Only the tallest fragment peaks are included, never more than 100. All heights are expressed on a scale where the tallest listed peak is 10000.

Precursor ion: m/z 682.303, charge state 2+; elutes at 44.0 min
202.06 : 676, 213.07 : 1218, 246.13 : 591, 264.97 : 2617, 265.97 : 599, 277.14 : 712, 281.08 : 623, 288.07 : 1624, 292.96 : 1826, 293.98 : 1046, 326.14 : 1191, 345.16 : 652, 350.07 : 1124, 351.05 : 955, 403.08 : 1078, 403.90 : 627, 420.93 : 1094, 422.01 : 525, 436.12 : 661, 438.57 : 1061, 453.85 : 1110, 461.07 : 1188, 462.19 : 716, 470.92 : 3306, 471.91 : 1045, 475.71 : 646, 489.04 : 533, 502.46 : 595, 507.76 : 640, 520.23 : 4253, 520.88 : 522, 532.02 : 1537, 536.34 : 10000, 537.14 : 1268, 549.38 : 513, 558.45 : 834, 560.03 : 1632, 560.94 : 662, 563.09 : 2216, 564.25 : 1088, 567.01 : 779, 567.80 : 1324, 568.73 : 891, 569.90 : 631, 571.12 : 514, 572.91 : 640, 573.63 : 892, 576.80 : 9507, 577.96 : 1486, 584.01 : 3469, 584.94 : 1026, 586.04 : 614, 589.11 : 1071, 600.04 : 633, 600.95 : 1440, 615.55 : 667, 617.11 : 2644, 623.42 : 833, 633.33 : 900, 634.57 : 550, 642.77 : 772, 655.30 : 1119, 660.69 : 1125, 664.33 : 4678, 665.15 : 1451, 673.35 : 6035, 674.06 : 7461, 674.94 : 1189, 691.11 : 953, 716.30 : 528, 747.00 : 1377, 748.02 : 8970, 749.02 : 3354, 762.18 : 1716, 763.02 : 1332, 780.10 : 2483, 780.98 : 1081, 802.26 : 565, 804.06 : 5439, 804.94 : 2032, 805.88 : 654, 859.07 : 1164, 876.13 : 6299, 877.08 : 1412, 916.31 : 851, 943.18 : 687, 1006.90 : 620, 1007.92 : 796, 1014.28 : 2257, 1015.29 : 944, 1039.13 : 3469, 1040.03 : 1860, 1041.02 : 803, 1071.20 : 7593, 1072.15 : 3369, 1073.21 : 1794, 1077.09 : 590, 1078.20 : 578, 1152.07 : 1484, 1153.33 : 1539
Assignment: YEGPLGYYC[Carbamidomethyl]NK (prob. 0.99)
Elemental formula: C62H86N14O19S | Backbone bonds with an ion: 6 of 10 | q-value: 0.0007 | Precursor neutral mass: 1362.591 Da | Residues the ladder does not order: Y1-E2, P4-L5, C9-K11
Annotation: 264.97 [a2], 292.96 [b2], 350.07 [b3], 420.93 [y3], 532.02 [a5], 536.34 [y9++], 560.03 [b5], 560.94 [b5 M+1], 567.01 [y4-NH3], 584.01 [y4], 584.94 [y4 M+1], 589.11 [a6], 617.11 [b6], 673.35 [precursor-H2O++], 674.06 [precursor-NH3++], 747.00 [y5], 762.18 [b7-H2O], 780.10 [b7], 780.98 [b7 M+1], 804.06 [y6], 804.94 [y6 M+1], 943.18 [b8], 1014.28 [y8], 1015.29 [y8 M+1], 1071.20 [y9], 1072.15 [y9 M+1]

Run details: Enzyme: trypsin. Fragmentation: CID. Fragment tolerance: 0.5 m/z.